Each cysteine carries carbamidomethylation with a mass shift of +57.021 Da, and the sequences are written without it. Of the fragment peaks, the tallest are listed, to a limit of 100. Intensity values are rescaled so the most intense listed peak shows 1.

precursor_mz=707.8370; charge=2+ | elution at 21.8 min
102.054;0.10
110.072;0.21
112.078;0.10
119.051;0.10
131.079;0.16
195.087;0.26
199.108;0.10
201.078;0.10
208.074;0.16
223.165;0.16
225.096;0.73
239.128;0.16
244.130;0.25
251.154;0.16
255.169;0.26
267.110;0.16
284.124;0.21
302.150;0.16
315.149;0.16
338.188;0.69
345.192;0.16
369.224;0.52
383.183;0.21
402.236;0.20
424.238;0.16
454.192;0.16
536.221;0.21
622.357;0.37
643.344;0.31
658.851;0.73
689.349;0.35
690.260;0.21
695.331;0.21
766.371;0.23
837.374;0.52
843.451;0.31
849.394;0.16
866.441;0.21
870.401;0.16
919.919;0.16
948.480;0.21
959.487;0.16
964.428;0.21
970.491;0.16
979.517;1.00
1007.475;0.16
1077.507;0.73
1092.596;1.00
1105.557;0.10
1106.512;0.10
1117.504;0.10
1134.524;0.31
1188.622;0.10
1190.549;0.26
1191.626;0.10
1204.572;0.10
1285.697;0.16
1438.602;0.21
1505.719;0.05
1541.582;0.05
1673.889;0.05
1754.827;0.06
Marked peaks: 369.224 is y3; 536.221 is y4; 849.394 is y7; 964.428 is y8; 1077.507 is y9; 225.096 is b2; 338.188 is b3; 695.331 is b6; 766.371 is b7; 622.357 is y6-H3PO4; 866.441 is y8-H3PO4; 979.517 is y9-H3PO4; 1092.596 is y10-H3PO4; 948.480 is b9-H3PO4; 658.851 is prec-H3PO4 2+; 102.054 is immonium E; 110.072 is immonium H
Peptide matches:
- SHILDEAIS(+79.97)PPR	confident
Chemical formula: C58H96N17O22P; Calculated monoisotopic mass: 1413.6653 Da; Precursor error: -4.2 ppm; Intensity explained: 49%; Bond coverage: 8 of 11; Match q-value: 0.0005; Measured neutral mass: 1413.659 Da; Stretches of unproven order: S1-H2, P10-R12

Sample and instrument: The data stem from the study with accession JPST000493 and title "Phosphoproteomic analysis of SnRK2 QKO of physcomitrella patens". Conditions of this sample: organism: Physcomitrella patens. Peptides were generated by digestion with trypsin. For these measurements the instrument was TripleTOF 5600.